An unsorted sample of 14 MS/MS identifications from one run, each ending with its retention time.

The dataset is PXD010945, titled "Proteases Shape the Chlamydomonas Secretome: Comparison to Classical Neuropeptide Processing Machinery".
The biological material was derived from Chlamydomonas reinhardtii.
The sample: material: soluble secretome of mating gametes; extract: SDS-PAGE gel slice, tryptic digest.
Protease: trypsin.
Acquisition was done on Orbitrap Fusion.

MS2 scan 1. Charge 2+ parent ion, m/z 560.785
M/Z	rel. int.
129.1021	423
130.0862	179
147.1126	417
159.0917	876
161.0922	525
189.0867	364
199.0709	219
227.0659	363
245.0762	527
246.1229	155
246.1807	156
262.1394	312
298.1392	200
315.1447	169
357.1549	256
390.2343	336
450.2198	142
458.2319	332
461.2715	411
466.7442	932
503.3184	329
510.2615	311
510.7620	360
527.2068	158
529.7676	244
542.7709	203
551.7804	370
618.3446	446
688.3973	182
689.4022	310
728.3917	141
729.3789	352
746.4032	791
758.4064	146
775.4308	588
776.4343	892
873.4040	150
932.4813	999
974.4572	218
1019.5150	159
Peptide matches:
1. TSWQDLKDK [99%]
What each peak is:
y7	932.4813
y7(2+)	466.7442
Imm-W	159.0917
y6	746.4032
a2	161.0922
y5	618.3446
y1-18	129.1021
y1	147.1126
precursor-18(2+)	551.7804
b2	189.0867
y8(2+) iso1	510.7620
y6-17	729.3789
y3	390.2343
y7-17(2+)	458.2319
y4	503.3184
y2	262.1394
y8(2+)	510.2615
b3-18	357.1549
b8	974.4572
y1-17	130.0862
int WQ	315.1447
y8	1019.5150
y6-18	728.3917
Eluted at 43.2 min

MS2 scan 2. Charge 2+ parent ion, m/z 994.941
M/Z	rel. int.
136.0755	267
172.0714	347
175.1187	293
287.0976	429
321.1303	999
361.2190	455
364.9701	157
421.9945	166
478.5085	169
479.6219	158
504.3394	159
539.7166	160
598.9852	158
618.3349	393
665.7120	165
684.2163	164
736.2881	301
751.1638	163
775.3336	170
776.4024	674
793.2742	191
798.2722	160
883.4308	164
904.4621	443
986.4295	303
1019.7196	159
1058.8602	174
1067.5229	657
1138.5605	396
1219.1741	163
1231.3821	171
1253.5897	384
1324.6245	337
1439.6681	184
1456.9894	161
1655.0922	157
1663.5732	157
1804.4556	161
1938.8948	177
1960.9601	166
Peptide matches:
1. NGDYTNADAYQGTAWSVR [99%]
What each peak is:
y7	776.4024
y9	1067.5229
y3	361.2190
y8	904.4621
b3	287.0976
y10	1138.5605
y5	618.3349
y11	1253.5897
b2	172.0714
y12	1324.6245
precursor-17(2+)	986.4295
b7	736.2881
y1	175.1187
Imm-Y	136.0755
Eluted at 72.6 min

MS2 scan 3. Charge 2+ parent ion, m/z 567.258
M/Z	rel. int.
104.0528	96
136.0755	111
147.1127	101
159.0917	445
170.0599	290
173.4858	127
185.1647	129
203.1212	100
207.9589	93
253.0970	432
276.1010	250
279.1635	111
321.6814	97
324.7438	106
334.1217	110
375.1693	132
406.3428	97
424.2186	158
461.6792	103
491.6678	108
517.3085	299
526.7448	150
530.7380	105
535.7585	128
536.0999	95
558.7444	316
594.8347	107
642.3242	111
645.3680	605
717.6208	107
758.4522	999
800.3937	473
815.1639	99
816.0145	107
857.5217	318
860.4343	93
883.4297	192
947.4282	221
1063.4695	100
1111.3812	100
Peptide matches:
1. WM[Oxidation]GTAFGGYK [99%]
What each peak is:
y8	800.3937
Imm-W	159.0917
precursor-17(2+)	558.7444
y9	947.4282
y9-64	883.4297
y4	424.2186
Imm-Y	136.0755
y6	642.3242
b2	334.1217
y1	147.1127
Imm-M	104.0528
Probable second peptide in the scan: SGMVIQTLQR, charge 2, m/z 566.81; its peaks: b3 276.1010, b4 375.1693, y4 517.3085, y5 645.3680, y6 758.4522, y7 857.5217
Eluted at 63.4 min

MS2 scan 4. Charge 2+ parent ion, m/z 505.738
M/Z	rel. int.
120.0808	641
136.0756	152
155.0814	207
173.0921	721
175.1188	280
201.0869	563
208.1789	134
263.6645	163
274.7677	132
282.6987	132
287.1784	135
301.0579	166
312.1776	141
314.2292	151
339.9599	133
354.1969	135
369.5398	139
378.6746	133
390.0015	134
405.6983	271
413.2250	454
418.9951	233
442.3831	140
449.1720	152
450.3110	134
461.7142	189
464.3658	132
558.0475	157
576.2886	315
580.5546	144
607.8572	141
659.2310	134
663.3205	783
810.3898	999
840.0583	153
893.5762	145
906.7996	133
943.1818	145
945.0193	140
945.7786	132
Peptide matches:
1. AEFSYTHR [99%]
What each peak is:
y6	810.3898
y5	663.3205
a2	173.0921
Imm-F	120.0808
b2	201.0869
y3	413.2250
y4	576.2886
y1	175.1188
y6(2+)	405.6983
Imm-Y	136.0756
y2	312.1776
Eluted at 31.9 min

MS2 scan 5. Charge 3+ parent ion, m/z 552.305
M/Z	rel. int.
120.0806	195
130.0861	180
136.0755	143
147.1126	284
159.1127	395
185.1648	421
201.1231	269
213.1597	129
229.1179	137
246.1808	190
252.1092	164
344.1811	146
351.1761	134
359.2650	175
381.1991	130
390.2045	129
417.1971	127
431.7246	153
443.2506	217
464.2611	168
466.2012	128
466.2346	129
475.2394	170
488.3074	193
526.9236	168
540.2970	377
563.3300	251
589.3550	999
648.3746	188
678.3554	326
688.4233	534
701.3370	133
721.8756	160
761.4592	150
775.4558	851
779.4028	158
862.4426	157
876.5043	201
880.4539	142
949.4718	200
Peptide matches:
1. LVNHVDTTSVTEIVK [99%]
What each peak is:
y5	589.3550
y7	775.4558
y6	688.4233
a2	185.1648
b6	678.3554
y1	147.1126
int VT	201.1231
b5	563.3300
int VTEI	443.2506
y8	876.5043
b9-18	949.4718
y4	488.3074
y2	246.1808
y1-17	130.0861
y3	359.2650
b9-18(2+)	475.2394
b4	464.2611
int NH	252.1092
y13(2+)	721.8756
b7	779.4028
b8-18	862.4426
b8-18(2+)	431.7246
int TEI	344.1811
b8	880.4539
int VNH	351.1761
b7-18(2+)	381.1991
b2	213.1597
b7(2+)	390.2045
int NHVD	466.2012
int VDTT	417.1971
Eluted at 70.0 min

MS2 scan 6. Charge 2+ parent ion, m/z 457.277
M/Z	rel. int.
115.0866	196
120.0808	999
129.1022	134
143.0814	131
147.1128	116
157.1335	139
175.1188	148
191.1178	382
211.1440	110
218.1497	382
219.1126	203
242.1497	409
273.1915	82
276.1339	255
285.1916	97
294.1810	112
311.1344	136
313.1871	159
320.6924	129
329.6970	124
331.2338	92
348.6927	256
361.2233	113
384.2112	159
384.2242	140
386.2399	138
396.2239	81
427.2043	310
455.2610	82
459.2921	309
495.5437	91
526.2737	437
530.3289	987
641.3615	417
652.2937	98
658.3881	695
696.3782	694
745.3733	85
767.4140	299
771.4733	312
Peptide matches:
1. AALQAGAIAK [99%]
What each peak is:
y6	530.3289
y7	658.3881
y7-17	641.3615
int LQ	242.1497
y2	218.1497
y8	771.4733
y5	459.2921
a2	115.0866
int ALQ	313.1871
b4	384.2242
y8(2+)	386.2399
y1-18	129.1022
b2	143.0814
y7(2+)	329.6970
y1	147.1128
y3	331.2338
b5	455.2610
Eluted at 40.1 min

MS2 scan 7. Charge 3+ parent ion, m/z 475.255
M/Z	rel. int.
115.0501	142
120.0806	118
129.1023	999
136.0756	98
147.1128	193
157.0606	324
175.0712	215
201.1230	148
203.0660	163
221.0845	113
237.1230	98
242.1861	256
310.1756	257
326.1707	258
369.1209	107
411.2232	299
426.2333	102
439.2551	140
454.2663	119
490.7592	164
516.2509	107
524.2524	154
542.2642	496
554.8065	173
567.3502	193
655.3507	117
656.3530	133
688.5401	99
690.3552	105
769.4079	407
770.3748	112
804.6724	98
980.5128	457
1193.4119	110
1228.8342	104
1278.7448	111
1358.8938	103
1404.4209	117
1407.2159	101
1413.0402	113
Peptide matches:
1. SDLKPLDIMTYK [99%]
What each peak is:
y1-18	129.1023
y4	542.2642
y8	980.5128
b7	769.4079
y3	411.2232
int PLD	326.1707
y2	310.1756
int LK	242.1861
a2	175.0712
y1	147.1128
y9(2+)	554.8065
y8(2+)	490.7592
b2	203.0660
y4-18	524.2524
int PLDI	439.2551
int DLKP	454.2663
y5	655.3507
y6	770.3748
b4-18	426.2333
Imm-Y	136.0756
Eluted at 88.0 min

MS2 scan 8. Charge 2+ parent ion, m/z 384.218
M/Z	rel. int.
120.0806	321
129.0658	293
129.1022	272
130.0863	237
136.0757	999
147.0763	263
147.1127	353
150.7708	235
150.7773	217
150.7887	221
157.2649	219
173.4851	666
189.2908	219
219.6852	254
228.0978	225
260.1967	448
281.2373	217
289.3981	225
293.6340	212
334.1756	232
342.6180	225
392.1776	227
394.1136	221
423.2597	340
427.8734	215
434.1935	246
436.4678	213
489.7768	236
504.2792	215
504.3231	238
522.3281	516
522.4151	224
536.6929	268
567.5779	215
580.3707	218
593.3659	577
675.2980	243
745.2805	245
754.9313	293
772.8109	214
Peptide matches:
1. SSAVYLK [99%]
What each peak is:
Imm-Y	136.0757
y5	593.3659
y4	522.3281
y2	260.1967
y1	147.1127
y3	423.2597
y1-18	129.1022
a2	147.0763
y1-17	130.0863
int AVY	334.1756
b3-18	228.0978
Eluted at 35.0 min

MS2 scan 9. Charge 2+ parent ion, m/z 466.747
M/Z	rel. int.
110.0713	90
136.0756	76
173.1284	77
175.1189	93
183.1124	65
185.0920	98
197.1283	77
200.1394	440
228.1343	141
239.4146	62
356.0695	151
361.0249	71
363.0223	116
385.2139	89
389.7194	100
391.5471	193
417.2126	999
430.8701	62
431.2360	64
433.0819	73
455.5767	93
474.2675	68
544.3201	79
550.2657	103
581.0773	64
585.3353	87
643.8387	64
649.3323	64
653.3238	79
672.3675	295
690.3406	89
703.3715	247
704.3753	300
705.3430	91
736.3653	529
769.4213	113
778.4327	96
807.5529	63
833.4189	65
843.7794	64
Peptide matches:
1. VPSVEM[Oxidation]VR [99%]
What each peak is:
y7(2+)	417.2126
y6	736.3653
y6-64	672.3675
y7-64	769.4213
y4	550.2657
y1	175.1189
y7-64(2+)	385.2139
y5-64	585.3353
b2	197.1283
y7	833.4189
y5	649.3323
Eluted at 39.4 min

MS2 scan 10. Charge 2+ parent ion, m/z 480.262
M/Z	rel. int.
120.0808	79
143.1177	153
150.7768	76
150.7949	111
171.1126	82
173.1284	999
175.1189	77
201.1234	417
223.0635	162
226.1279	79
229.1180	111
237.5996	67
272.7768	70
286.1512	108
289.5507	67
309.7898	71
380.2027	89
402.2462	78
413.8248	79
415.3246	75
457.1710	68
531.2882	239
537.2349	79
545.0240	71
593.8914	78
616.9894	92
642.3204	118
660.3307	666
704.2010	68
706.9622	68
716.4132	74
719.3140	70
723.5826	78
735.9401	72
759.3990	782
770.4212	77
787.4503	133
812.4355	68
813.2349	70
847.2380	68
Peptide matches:
1. SLVEEVQR [99%]
What each peak is:
a2	173.1284
y6	759.3990
y5	660.3307
b2	201.1234
y4	531.2882
y5-18	642.3204
int VE	229.1180
y2-17	286.1512
y6(2+)	380.2027
y3	402.2462
y1	175.1189
Eluted at 46.5 min

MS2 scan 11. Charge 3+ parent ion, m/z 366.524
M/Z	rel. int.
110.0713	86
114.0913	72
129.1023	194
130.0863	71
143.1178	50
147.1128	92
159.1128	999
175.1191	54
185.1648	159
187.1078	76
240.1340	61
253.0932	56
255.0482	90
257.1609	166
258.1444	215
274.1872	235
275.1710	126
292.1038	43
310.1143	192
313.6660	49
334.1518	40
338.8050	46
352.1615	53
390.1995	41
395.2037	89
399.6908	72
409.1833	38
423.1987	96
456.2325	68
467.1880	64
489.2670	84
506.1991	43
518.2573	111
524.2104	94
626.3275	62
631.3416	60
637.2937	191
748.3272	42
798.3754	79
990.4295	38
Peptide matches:
1. SVLGDHVDQK [99%]
What each peak is:
a2	159.1128
y2-17	258.1444
y1-18	129.1023
int GDH	310.1143
y2-18	257.1609
y2	275.1710
int LGDH	423.1987
y1	147.1128
Imm-H	110.0713
y4	489.2670
y7	798.3754
b2	187.1078
y7(2+)	399.6908
y1-17	130.0863
y8(2+)	456.2325
int DHVD	467.1880
y5	626.3275
int DH	253.0932
int DHV	352.1615
y5(2+)	313.6660
y3	390.1995
int GDHV	409.1833
Eluted at 31.3 min

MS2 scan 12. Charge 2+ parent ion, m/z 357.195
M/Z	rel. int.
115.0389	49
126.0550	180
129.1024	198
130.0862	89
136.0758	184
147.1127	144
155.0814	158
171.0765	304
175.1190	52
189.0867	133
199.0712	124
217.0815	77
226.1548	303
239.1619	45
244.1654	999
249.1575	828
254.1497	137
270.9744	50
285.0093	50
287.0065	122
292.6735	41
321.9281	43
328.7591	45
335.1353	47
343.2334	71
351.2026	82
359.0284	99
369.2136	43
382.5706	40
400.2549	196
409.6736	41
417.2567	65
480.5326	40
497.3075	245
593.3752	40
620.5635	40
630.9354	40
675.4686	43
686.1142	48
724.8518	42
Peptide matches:
1. ESPGVPK [99%]
What each peak is:
y2	244.1654
y5(2+)	249.1575
y2-18	226.1548
y5	497.3075
y1-18	129.1024
y4	400.2549
int PG	155.0814
y1	147.1127
int PGV	254.1497
a2	189.0867
b2-18	199.0712
y1-17	130.0862
int PGVP	351.2026
b2	217.0815
y3	343.2334
y6(2+)	292.6735
Eluted at 20.8 min

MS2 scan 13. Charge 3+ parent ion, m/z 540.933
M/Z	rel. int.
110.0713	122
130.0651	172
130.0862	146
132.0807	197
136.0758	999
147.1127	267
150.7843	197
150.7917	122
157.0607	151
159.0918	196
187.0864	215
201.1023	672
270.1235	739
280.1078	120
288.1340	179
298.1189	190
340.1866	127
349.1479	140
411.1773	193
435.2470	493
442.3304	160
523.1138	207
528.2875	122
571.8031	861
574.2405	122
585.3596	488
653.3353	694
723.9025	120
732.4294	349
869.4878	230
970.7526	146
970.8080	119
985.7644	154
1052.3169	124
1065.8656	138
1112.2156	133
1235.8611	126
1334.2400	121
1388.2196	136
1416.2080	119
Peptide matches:
1. EWYSWHFPELVK [99%]
What each peak is:
Imm-Y	136.0758
y9(2+)	571.8031
y10(2+)	653.3353
y7(2+)	435.2470
y5	585.3596
y6	732.4294
y1	147.1127
y7	869.4878
Imm-W	159.0918
int SWH	411.1773
b2-18	298.1189
a2	288.1340
y1-17	130.0862
int PEL	340.1866
int YSWH	574.2405
y8(2+)	528.2875
Imm-H	110.0713
Eluted at 110.3 min

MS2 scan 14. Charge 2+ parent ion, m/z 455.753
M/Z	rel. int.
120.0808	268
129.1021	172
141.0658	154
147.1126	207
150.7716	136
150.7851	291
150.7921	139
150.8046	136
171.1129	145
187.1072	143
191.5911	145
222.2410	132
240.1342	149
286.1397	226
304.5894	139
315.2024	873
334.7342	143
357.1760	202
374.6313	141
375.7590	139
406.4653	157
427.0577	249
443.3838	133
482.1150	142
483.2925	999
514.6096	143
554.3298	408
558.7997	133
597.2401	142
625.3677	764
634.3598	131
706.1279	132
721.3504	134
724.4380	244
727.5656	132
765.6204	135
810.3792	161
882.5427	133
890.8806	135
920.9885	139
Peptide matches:
1. ADVAAPAPAK [99%]
What each peak is:
y5	483.2925
y3	315.2024
y7	625.3677
y6	554.3298
y8	724.4380
b3	286.1397
y1	147.1126
b4	357.1760
y1-18	129.1021
int AAP	240.1342
int VA	171.1129
Eluted at 25.3 min